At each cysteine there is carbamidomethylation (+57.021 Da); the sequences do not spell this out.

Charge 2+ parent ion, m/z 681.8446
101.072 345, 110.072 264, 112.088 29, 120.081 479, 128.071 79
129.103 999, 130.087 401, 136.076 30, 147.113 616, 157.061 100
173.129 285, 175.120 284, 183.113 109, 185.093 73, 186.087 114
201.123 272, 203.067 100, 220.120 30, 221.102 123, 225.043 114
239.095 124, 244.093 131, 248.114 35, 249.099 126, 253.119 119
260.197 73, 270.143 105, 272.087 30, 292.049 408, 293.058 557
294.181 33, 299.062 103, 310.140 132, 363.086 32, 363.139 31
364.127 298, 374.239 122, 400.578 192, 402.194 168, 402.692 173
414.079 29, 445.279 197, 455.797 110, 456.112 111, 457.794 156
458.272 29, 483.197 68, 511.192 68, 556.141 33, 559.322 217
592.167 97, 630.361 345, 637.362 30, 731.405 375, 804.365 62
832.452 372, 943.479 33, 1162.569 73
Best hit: ISSDQTTANANIK [0.99]
Mods: none
Calculated mass: 1361.6787 Da
Mass error: -3.0 ppm
Explained intensity: 49%
Backbone bonds with an ion: 9 of 12
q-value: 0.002
Precursor neutral mass: 1361.675 Da
Cleavage: one end was not made by the enzyme
Peaks accounted for: y1-H2O (129.103), y1 (147.113), y1-NH3 (130.087), y7 (731.405), y8 (832.452), y6 (630.361), imm Q (101.072), a2 (173.129), b2 (201.123), y5 (559.322), y4 (445.279), y3 (374.239), b2-H2O (183.113), b3-H2O (270.143), y2 (260.197), y11 (1162.569), b8 (804.365), y9-NH3 (943.479)

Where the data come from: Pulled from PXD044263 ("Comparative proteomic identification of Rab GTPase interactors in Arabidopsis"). In terms of species, the sample is from Arabidopsis thaliana. Sample conditions: strain: Col-0; material: roots; treatment: naphthyl acetic acid; dose: 5 µM; time: 3 days after treatment (17 days growth); medium: 0.3x Murashige and Skoog, 1% sucrose, liquid; extract: anti-GFP co-immunoprecipitation of crosslinked microsomes. Digestion of the proteins employed trypsin. The measurements were made on Q Exactive.